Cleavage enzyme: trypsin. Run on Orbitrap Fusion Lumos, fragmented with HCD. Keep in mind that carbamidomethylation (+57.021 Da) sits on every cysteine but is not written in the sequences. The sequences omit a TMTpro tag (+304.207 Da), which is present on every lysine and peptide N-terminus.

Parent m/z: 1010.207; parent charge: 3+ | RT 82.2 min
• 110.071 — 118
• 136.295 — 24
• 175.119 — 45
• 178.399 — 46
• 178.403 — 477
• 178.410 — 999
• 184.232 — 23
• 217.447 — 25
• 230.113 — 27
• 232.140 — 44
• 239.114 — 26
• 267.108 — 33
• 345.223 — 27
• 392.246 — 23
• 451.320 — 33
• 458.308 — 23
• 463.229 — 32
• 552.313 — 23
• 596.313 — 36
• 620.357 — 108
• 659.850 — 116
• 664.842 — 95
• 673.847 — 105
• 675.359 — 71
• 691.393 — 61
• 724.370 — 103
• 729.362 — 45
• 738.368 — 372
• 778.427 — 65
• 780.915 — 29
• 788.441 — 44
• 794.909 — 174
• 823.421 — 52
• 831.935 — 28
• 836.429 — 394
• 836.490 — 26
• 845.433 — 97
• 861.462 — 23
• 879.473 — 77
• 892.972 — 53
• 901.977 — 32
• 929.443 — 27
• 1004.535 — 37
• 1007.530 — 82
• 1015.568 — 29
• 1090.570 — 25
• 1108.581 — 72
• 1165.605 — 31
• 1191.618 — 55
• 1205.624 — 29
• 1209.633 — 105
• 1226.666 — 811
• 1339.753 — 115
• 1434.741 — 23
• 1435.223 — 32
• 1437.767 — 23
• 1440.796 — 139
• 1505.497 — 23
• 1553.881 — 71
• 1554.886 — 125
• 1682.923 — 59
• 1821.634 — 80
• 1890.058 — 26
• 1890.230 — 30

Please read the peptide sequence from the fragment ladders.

The 3+ precursor at m/z 1010.207 corresponds to a neutral mass of 3027.599 Da.

y series from the C-terminal end, starting value H2O + H+ (19.018):
y1 175.119: +156.101 = R
y2 232.140: +57.021 = G
y3 345.223: +113.083 = L/I
y4 458.308: +113.085 = L/I
y6 675.359: +217.051 = perhaps C(+57.02) + G (order unknown)
y7 788.441: +113.082 = L/I
y9 1015.568: +227.127 = perhaps A + R, or L/I + N, or Q + V (order unknown)
y11 1226.666: +211.098 = perhaps N + P (order unknown)
y12 1339.753: +113.087 = L/I
y13 1440.796: +101.043 = T
y14 1553.881: +113.085 = L/I
y15 1682.923: +129.042 = E
Whole peptide (MH+) minus the last y ion: 1345.68 = a stretch of undetermined residues

b ions, from the N-terminus, starting at a proton (1.007):
b1 392.246: +391.239 = S with the terminal +304.21
b3 620.357: +228.111 = perhaps D + L/I, or E + V, or M + P (order unknown)
b4 691.393: +71.036 = A
b5 778.427: +87.034 = S
b6 879.473: +101.046 = T
b7 1007.530: +128.057 = Q
b8 1108.581: +101.051 = T
b9 1209.633: +101.052 = T

From b 1209.633, y 1682.923 and the neutral mass: 137.06 = H

Reading, N- to C-terminus: S[228.111 Da]ASTQTTHELTL[211.098 Da][227.127 Da]L[217.051 Da]LLGR (unresolved stretches are given as masses). L stands for leucine or isoleucine, which have the same mass.

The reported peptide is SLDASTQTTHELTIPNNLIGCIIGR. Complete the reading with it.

- LD: calculated 228.111, observed 228.111
- PN: calculated 211.096, observed 211.098
- NL: calculated 227.127, observed 227.127
- GC[+57.0215]: calculated 217.052, observed 217.051
The peptide's calculated mass is 3027.598 Da.

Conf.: very high, 99%
Annotated peaks:
175.119 → y1
232.140 → y2
345.223 → y3
458.308 → y4
675.359 → y6
788.441 → y7
1015.568 → y9
1226.666 → y11
1339.753 → y12
1440.796 → y13
1553.881 → y14
1682.923 → y15
392.246 → b1
620.357 → b3
691.393 → b4
778.427 → b5
879.473 → b6
1007.530 → b7
1108.581 → b8
1209.633 → b9
673.847 → b10++
738.368 → b11++
794.909 → b12++
845.433 → b13++
901.977 → b14++
861.462 → b6-H2O
1090.570 → b8-H2O
1191.618 → b9-H2O
664.842 → b10-H2O++
729.362 → b11-H2O++
836.429 → b13-H2O++
892.972 → b14-H2O++
1004.535 → precursor-NH3+++
230.113 → int(TQ)
239.114 → int(TH)
267.108 → int(HE)
552.313 → int(PNNLI)
110.071 → immonium H
1554.886 → y14 13C